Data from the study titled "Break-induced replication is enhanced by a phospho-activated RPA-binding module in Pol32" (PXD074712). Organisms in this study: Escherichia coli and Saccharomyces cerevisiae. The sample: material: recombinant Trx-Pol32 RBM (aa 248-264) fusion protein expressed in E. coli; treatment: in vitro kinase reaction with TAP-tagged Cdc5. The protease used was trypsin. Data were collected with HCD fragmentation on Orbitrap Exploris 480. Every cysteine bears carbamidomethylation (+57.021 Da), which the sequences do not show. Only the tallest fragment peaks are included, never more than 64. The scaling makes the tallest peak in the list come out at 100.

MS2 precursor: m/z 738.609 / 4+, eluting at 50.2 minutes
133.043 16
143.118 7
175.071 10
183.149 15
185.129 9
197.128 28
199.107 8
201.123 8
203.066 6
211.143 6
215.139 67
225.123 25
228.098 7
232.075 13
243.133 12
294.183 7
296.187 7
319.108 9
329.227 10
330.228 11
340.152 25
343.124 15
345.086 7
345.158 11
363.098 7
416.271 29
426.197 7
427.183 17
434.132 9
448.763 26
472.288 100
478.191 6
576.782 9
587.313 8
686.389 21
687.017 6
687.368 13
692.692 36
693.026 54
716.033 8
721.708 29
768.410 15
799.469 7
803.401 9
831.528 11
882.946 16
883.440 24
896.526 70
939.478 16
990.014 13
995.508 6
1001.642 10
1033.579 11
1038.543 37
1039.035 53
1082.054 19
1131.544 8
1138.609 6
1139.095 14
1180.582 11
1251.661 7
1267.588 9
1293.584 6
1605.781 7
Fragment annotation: 133.043 (Imm-C(cam)) | 175.071 (internal DS-28) | 183.149 (internal PI-28) | 185.129 (internal AL) | 199.107 (internal PT) | 201.123 (internal LS) | 203.066 (internal DS) | 211.143 (internal PI) | 215.139 (a2) | 225.123 (b2-18) | 232.075 (internal CA) | 243.133 (b2) | 319.108 (internal SCA) | 340.152 (b3-18) | 345.086 (internal DSC-18) | 345.158 (internal CAL) | 363.098 (internal DSC) | 427.183 (b4-18) | 434.132 (internal DSCA) | 448.763 (y8^2) | 472.288 (y4) | 587.313 (y5) | 686.389 (y6) | 692.692 (y18^3) | 693.026 (y18^3+i) | 721.708 (y19^3) | 768.410 (y13^2) | 799.469 (y7) | 882.946 (y15^2) | 883.440 (y15^2+i) | 896.526 (y8) | 939.478 (y16^2) | 990.014 (y17^2) | 1033.579 (y9) | 1038.543 (y18^2) | 1082.054 (y19^2) | 1138.609 (y20^2) | 1251.661 (y11)
Suggested sequence: ELDSCALSPTINDHFAFHPIVDPLSR (prob. 0.90)
Formula: C131H199N35O41S
Intensity explained: 72%
Cleavages seen: 15 of 25
Source protein: Blue light- and temperature-regulated antirepressor BluF (bluF, P75990)
Residues: 160-185
Measured neutral mass: 2950.407 Da
Order not fixed by the main ion series: E1-L2, D3-A6, N12-D13, H14-F15, A16-F17, P23-R26